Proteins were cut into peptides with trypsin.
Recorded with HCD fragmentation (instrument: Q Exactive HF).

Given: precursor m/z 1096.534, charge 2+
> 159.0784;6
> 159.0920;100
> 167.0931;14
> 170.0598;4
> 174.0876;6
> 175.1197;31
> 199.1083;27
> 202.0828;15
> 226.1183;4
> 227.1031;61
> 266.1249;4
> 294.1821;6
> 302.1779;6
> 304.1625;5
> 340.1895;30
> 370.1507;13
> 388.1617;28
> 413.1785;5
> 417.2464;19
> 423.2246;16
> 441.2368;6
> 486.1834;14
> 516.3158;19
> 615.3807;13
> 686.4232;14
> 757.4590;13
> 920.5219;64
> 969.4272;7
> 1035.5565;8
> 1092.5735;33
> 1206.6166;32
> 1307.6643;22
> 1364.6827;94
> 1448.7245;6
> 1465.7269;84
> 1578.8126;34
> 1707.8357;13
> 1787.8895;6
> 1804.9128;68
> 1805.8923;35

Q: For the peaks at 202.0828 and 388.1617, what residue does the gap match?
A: The peaks are 186.0789 apart, matching tryptophan (W) with residue mass 186.0793.

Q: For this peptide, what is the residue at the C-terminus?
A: R, that is, arginine.

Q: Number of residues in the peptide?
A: 20 residues in total.

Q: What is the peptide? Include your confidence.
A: NSWPELTGTNGDYAAVVIER
Estimated probability: 99%

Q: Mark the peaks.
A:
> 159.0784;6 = internal TG
> 159.0920;100 = imm(W)
> 167.0931;14 = none
> 170.0598;4 = none
> 174.0876;6 = a(2)+
> 175.1197;31 = y(1)+
> 199.1083;27 = internal PE-CO
> 202.0828;15 = b(2)+
> 226.1183;4 = none
> 227.1031;61 = internal PE
> 266.1249;4 = none
> 294.1821;6 = none
> 302.1779;6 = none
> 304.1625;5 = y(2)+
> 340.1895;30 = internal PEL
> 370.1507;13 = b(3)-H2O+
> 388.1617;28 = b(3)+
> 413.1785;5 = none
> 417.2464;19 = y(3)+
> 423.2246;16 = none
> 441.2368;6 = internal PELT
> 486.1834;14 = none
> 516.3158;19 = y(4)+
> 615.3807;13 = y(5)+
> 686.4232;14 = y(6)+
> 757.4590;13 = y(7)+
> 920.5219;64 = y(8)+
> 969.4272;7 = b(9)-NH3+
> 1035.5565;8 = y(9)+
> 1092.5735;33 = y(10)+
> 1206.6166;32 = y(11)+
> 1307.6643;22 = y(12)+
> 1364.6827;94 = y(13)+
> 1448.7245;6 = none
> 1465.7269;84 = y(14)+
> 1578.8126;34 = y(15)+
> 1707.8357;13 = none
> 1787.8895;6 = y(17)-NH3+
> 1804.9128;68 = y(17)+
> 1805.8923;35 = none

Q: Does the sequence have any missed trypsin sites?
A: No site was missed.

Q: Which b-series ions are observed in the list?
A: b2 and b3.